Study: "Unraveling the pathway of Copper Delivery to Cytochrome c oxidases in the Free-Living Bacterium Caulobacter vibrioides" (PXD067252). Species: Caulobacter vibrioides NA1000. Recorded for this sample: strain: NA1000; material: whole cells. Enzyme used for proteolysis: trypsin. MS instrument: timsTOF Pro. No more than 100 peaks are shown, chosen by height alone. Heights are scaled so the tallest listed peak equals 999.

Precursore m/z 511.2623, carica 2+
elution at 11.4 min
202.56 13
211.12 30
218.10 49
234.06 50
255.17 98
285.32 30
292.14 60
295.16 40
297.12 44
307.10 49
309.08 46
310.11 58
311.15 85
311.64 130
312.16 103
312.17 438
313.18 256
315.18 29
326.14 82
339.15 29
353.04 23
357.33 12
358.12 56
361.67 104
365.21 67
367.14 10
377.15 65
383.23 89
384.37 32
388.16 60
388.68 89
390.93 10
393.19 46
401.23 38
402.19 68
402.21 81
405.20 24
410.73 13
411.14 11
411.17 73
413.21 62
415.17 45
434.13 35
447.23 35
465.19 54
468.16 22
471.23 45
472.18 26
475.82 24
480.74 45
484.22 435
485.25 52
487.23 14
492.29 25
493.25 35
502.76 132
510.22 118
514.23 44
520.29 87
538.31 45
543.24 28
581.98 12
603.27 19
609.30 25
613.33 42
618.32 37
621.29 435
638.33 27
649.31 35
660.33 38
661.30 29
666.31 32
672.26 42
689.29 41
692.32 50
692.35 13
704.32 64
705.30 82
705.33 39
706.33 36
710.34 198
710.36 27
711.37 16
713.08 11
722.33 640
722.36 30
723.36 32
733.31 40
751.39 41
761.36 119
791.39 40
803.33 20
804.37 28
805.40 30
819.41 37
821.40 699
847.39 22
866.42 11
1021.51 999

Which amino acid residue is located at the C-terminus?
Arginine (R).

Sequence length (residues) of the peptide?
Residue count: 9.

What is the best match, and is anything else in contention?
TVVTHGDHR (confidence 99%)

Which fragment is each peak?
y2-17 (295.16) | HGD internal (310.11) | y5^2+ (311.15) | y2 (312.17) | y6^2+ (361.67) | b4-18 (383.23) | b4 (401.23) | y7-18^2+ (402.19) | y4 (484.22) | b5-18 (520.29) | b5 (538.31) | y5-18 (603.27) | y5 (621.29) | b7-18 (692.32) | y6-18 (704.32) | y6-17 (705.30) | b7 (710.34) | y6 (722.33) | y7-17 (804.37) | a8 (819.41) | y7 (821.40) | b8 (847.39) | p (1021.51)

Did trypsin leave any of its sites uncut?
None were missed.

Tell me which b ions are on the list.
b4, b5, b7 and b8.